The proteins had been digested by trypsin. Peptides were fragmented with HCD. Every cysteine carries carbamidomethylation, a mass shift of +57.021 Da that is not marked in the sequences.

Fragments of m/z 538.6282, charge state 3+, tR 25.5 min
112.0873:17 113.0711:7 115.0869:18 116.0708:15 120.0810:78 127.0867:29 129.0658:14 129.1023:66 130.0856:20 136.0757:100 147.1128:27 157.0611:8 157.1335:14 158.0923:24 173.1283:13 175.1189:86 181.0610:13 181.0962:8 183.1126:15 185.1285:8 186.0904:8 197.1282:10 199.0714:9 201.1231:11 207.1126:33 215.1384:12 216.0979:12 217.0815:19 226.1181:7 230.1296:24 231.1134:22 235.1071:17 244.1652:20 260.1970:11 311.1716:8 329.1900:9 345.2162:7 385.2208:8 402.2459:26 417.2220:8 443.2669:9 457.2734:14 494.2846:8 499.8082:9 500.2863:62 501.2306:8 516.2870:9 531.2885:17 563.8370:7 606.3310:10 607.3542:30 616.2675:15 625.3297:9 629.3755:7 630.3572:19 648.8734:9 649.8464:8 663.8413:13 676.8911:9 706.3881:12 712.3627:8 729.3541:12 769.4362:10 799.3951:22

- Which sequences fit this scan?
  DERSQIVRVEGGLR (0.99)

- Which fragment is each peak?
  175.1189 y1+ | 500.2863 y13+++ | 607.3542 y11++ | 402.2459 y4+ | 158.0923 y1-NH3+ | 630.3572 y6+ | 217.0815 a2+ | 112.0873 imm. R-NH3 | 531.2885 y5+ | 616.2675 b5+ | 457.2734 y12+++ | 663.8413 b12++ | 729.3541 b6+ | 769.4362 y7-NH3+ | 443.2669 y8++ | 499.8082 y9++ | 676.8911 y12-NH3++ | 385.2208 y4-NH3+ | 563.8370 y10++